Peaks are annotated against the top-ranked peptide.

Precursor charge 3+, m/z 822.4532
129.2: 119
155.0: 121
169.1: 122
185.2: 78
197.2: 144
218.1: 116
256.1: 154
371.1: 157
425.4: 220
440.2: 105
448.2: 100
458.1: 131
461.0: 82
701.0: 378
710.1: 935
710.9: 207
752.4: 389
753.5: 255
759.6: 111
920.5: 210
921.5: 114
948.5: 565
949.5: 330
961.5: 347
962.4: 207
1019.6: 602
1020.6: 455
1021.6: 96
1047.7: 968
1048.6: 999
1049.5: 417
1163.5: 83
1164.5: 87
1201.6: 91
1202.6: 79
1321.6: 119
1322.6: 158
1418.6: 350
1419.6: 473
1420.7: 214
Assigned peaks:
- 218.1: y2 +AK
- 448.2: y4 +TE
- 961.5: y9
- 1048.6: y10 +S
- 1163.5: y11 +D
- 1321.6: y13 +GT
- 1418.6: y14 +P
- 710.1: y14^2+
- 759.6: y15^2+ +V
- 256.1: b3 +AIA
- 752.4: b8
- 425.4: b9^2+ +P
- 948.5: b10 +V
- 1047.7: b11 +V
- 1201.6: b13 +PG
- 920.5: a10
- 1019.6: a11
- 949.5: b10 iso1
- 962.4: y9 iso1
- 1049.5: y10 iso1
- 1202.6: b13 iso1
Ranking: {"AIAIRAGVPVVPGTDSPISCLTEAK": "99%"}
Chemical formula: C108H185N29O34S
Mass error: +0.7 ppm
Cleavages seen: 12 of 24
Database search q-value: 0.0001
Protein: Pyruvate carboxylase (LOC108715122, A0A1L8GCZ4)
Position in protein: 157-181
Protein's organism: Xenopus laevis
Measured neutral mass: 2464.338 Da
Stretches of unproven order: A1-A3, I4-V8, P17-L21, T22-E23, A24-K25

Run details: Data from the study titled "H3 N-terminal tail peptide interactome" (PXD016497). In terms of species, the sample is from Xenopus laevis. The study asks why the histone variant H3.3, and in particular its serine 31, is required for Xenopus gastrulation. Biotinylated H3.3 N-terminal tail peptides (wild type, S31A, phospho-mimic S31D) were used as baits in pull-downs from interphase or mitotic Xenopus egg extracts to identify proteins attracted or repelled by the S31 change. Sample conditions: material: egg extract; extract: biotinylated H3.3 N-terminal tail peptide pull-down, streptavidin beads. The proteins underwent trypsin digestion. Acquisition details: instrument Orbitrap Fusion, fragmentation HCD. Fragments were measured at unit resolution, so match them within 0.5 m/z.